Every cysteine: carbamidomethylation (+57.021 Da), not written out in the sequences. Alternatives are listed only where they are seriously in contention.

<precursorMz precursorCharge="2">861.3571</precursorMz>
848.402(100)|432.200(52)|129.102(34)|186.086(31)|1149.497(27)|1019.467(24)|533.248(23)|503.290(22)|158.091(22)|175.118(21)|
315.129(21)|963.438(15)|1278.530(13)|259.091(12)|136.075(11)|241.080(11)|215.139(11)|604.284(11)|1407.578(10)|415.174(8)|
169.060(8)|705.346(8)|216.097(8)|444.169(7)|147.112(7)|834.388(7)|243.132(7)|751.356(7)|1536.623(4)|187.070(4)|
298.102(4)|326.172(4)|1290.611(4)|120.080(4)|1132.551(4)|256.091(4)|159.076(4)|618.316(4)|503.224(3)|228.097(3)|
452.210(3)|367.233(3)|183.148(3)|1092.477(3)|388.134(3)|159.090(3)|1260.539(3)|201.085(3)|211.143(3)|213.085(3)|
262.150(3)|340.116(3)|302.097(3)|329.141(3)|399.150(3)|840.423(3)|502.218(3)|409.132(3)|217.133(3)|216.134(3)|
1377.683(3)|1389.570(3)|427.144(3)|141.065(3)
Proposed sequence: NAEEEGEDPFATPCR
Conf.: high, 99%
Modified residues: only the fixed ones; Monoisotopic mass: 1720.6999 Da; Matched intensity: 68%; Cleavages seen: 12 of 14; Taxon: Phaeodactylum tricornutum
Marked peaks: 848.402 -> y7+, 432.200 -> y3+, 186.086 -> b2+, 1149.497 -> y10+, 533.248 -> y4+, 158.091 -> a2+, 175.118 -> y1+, 315.129 -> b3+, 963.438 -> y8+, 1278.530 -> y11+, 259.091 -> int(EE), 241.080 -> int(EE-H2O), 604.284 -> y5+, 1407.578 -> y12+, 415.174 -> y3-NH3+, 169.060 -> b2-NH3+, 444.169 -> b4+, 751.356 -> y6+, 1536.623 -> y13+, 187.070 -> int(EG), 298.102 -> b3-NH3+, 120.080 -> immonium F, 159.076 -> int(EG-CO), 1092.477 -> y9+, 388.134 -> int(EEE), 1260.539 -> y11-H2O+, 201.085 -> int(AE), 213.085 -> int(DP), 302.097 -> int(GED), 399.150 -> int(GEDP), 1389.570 -> y12-H2O+, 427.144 -> b4-NH3+

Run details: Sampled organism(s): Phaeodactylum tricornutum. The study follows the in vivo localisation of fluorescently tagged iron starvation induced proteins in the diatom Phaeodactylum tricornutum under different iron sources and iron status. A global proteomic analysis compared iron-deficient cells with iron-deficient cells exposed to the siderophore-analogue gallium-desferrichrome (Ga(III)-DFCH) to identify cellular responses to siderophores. Experimental condition: material: cells. The digestion used trypsin. Mass spectrometer: Q Exactive Plus.